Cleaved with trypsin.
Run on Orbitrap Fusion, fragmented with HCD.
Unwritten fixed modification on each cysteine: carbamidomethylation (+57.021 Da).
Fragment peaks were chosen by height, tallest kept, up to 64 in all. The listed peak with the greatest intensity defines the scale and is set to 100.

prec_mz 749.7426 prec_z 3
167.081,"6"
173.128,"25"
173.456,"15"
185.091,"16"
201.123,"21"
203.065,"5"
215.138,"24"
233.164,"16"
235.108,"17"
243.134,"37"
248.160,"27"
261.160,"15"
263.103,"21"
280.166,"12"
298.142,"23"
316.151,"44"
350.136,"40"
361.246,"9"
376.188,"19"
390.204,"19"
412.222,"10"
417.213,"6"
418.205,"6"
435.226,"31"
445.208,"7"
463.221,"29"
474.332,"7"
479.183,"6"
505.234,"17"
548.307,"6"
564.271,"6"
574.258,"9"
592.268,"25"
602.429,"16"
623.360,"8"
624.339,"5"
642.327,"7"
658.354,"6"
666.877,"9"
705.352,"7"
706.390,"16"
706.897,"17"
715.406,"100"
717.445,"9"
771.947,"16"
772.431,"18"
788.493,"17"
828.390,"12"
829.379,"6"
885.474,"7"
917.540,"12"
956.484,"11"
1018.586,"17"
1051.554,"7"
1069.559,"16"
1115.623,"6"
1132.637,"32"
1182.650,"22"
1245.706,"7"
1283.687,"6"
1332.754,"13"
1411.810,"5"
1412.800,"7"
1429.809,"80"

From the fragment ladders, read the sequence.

Precursor (3+) at m/z 749.7426: neutral mass 2246.206 Da.

From the C-terminus, the y series, with water plus one proton (19.018) as its origin:
y2 248.160: +229.142 = tentatively K + T, order unknown
y3 361.246: +113.086 = L/I
y4 474.332: +113.086 = L/I
y5 602.429: +128.097 = K
y6 717.445: +115.016 = D
y7 788.493: +71.048 = A
y8 917.540: +129.047 = E
y9 1018.586: +101.046 = T
y10 1132.637: +114.051 = N
y11 1245.706: +113.069 = L/I
y12 1332.754: +87.048 = S
y13 1429.809: +97.055 = P
Intact peptide (MH+) less the final y ion: 817.40 = an unresolved gap

Take a proton (1.007) as the start and read the b series from the N-terminus:
b2 201.123: +200.116 = tentatively L/I + S, or T + V, order unknown
b3 316.151: +115.028 = D
b4 463.221: +147.070 = F
b6 705.352: +242.131 = tentatively E + L/I, or K + N, order unknown
b? 1115.623: +410.271 = an unresolved gap

From b 705.352, y 1429.809 and the neutral mass: 113.06 = L/I

Together the steps give {200.116}DF{242.131}LPSLNTEADKLL{229.142}, with each open stretch written as its mass. Each L may be isoleucine.

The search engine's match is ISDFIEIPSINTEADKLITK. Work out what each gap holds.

The gap of 200.116 is IS, calculated 200.116.
The gap of 242.131 is IE, calculated 242.127.
The gap of 229.142 is TK, calculated 229.143.
Whole peptide: calculated 2246.205 Da, measured 2246.206.

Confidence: high, 99%
Annotation:
y(2) 248.16
y(3) 361.25
y(4) 474.33
y(5) 602.43
y(6) 717.45
y(7) 788.49
y(8) 917.54
y(9) 1018.59
y(10) 1132.64
y(11) 1245.71
y(11)++ 623.36
y(12) 1332.75
y(12)++ 666.88
y(13) 1429.81
y(13)++ 715.41
y(14)++ 771.95
b(2) 201.12
b(3) 316.15
b(4) 463.22
b(6) 705.35
b(10) 1115.62
y(12)-NH3++ 658.35
y(13)-H2O 1411.81
y(13)-NH3 1412.80
y(13)-H2O++ 706.39
y(13)-NH3++ 706.90
b(3)-H2O 298.14
b(4)-H2O 445.21
a(2) 173.13
a(4) 435.23
int(FI-CO) 233.16
int(DF-CO) 235.11
int(IE) 243.13
int(FI) 261.16
int(DF) 263.10
int(SDF) 350.14
int(DFI) 376.19
int(FIE) 390.20
int(PSIN) 412.22
int(DFIE) 505.23